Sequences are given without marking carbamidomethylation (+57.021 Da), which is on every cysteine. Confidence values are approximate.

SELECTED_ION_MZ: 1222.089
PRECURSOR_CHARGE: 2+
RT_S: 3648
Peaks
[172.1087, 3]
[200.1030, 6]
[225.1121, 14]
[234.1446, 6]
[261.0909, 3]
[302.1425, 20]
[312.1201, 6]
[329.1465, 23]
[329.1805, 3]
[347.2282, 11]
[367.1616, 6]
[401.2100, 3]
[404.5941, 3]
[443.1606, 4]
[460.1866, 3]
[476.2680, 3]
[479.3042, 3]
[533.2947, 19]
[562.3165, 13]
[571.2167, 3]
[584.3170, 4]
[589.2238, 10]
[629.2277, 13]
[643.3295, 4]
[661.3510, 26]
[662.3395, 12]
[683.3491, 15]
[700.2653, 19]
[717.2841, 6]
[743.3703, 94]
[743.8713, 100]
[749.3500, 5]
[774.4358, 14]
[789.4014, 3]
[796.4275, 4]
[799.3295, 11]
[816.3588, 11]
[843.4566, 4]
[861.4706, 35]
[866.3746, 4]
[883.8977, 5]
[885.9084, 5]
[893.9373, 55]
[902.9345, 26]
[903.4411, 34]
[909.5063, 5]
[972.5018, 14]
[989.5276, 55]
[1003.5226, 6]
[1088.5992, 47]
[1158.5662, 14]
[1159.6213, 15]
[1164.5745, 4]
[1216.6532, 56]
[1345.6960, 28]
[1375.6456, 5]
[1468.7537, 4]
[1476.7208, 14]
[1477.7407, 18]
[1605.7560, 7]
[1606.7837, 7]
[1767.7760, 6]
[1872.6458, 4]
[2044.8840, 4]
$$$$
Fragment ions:
m/z 234.1446: y2
m/z 347.2282: y3
m/z 476.2680: y4
m/z 533.2947: y5
m/z 661.3510: y6
m/z 774.4358: y7
m/z 861.4706: y8
m/z 989.5276: y9
m/z 1088.5992: y10
m/z 1159.6213: y11
m/z 1216.6532: y12
m/z 1345.6960: y13
m/z 1476.7208: y14
m/z 1605.7560: y15
m/z 902.9345: y17++
m/z 643.3295: y6-H2O
m/z 843.4566: y8-H2O
m/z 972.5018: y9-NH3
m/z 893.9373: y17-H2O++
m/z 749.3500: b6-H2O
m/z 172.1087: internal QA-CO
m/z 200.1030: internal QA
m/z 261.0909: internal EM
m/z 329.1465: internal QAE
m/z 329.1805: internal QSI
m/z 460.1866: internal QAEM
m/z 903.4411: y17++ iso1
Best hit: (-17.03)-QLEERQAEMEGAVQSIQGELSK
Conf.: 0.99
Modified residues: cyclisation to pyroglutamate on the N-terminus | Monoisotopic mass: 2442.1697 Da | Explained intensity: 53% | Protein: Caveolae-associated protein 1 (CAVIN1, Q6NZI2) | Position in protein: 74-95 | Protein's organism: Homo sapiens | Measured neutral mass: 2442.163 Da | Residues whose order the peaks leave open: Q1-R5, Q6-A7, S21-K22

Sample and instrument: The origin of the sample is Homo sapiens. Sample details: strain: U2OS; treatment: hydroxyurea; time: 24 h; extract: His10-SUMO-2 conjugate purification (denaturing). Dissociation method: HCD.